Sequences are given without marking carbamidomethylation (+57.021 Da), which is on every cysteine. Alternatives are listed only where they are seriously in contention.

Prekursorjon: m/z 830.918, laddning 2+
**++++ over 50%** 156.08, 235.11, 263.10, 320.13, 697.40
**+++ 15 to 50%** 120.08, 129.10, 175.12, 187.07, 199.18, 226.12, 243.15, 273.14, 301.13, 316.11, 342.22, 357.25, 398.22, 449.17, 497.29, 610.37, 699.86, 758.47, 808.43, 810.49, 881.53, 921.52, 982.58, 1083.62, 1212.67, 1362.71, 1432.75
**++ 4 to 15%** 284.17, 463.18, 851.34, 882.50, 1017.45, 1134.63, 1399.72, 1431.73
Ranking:
- DFGEETTALSIVNKH - very strong, 99%
Modified residues: none
Elemental formula: C72H113N19O26
Intensity explained: 72%
Bond coverage: 13 of 14
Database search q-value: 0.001
Measured neutral mass: 1659.821 Da
Peptide ends: one end was not made by the enzyme
Residues the ladder does not order: D1-F2
Peak assignments:
m/z 120.08: F immonium
m/z 156.08: y1
m/z 187.07: internal GE
m/z 235.11: a2
m/z 243.15: internal NK
m/z 263.10: b2
m/z 284.17: y2
m/z 316.11: internal GEE
m/z 320.13: b3
m/z 342.22: internal VNK
m/z 398.22: y3
m/z 449.17: b4
m/z 463.18: internal FGEE
m/z 497.29: y4
m/z 610.37: y5
m/z 697.40: y6
m/z 699.86: y13++
m/z 810.49: y7
m/z 851.34: b8
m/z 881.53: y8
m/z 982.58: y9
m/z 1083.62: y10
m/z 1212.67: y11

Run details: The sample under study is from Arabidopsis thaliana. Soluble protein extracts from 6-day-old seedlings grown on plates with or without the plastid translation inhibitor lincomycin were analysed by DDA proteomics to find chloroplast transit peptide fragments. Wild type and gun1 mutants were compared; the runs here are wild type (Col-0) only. Experimental condition: strain: Col-0; genotype: wild type; material: seedlings (cotyledons); treatment: lincomycin; time: 6 days after sowing; extract: soluble protein fraction. Proteolytic enzyme: trypsin. Measured on Q Exactive.